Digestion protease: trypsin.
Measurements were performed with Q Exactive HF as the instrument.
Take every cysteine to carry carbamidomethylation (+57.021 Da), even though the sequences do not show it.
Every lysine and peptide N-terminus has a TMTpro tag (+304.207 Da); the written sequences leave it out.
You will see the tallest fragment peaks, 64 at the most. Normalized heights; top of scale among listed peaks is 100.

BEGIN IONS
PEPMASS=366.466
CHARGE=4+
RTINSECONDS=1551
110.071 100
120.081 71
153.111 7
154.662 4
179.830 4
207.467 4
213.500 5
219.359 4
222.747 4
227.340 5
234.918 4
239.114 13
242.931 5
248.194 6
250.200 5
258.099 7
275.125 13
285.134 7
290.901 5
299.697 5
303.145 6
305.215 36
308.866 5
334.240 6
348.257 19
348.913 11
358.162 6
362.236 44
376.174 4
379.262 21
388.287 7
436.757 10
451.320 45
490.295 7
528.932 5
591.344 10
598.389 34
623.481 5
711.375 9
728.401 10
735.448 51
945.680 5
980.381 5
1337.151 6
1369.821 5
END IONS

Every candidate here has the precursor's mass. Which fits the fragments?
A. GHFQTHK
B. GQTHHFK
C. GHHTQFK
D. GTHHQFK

Candidate B, GQTHHFK.

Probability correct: 99%
Fragment assignments:
| m/z | ion |
|---|---|
| 110.07 | imm H |
| 120.08 | imm F |
| 239.11 | TH internal |
| 275.13 | HH internal |
| 285.13 | HF internal |
| 299.70 | y2²⁺ |
| 305.22 | whole tag |
| 334.24 | a1 |
| 358.16 | THH-H2O internal |
| 362.24 | b1 |
| 376.17 | THH internal |
| 436.76 | y4²⁺ |
| 451.32 | y1 |
| 490.30 | b2 |
| 591.34 | b3 |
| 598.39 | y2 |
| 711.38 | b4-NH3 |
| 728.40 | b4 |
| 735.45 | y3 |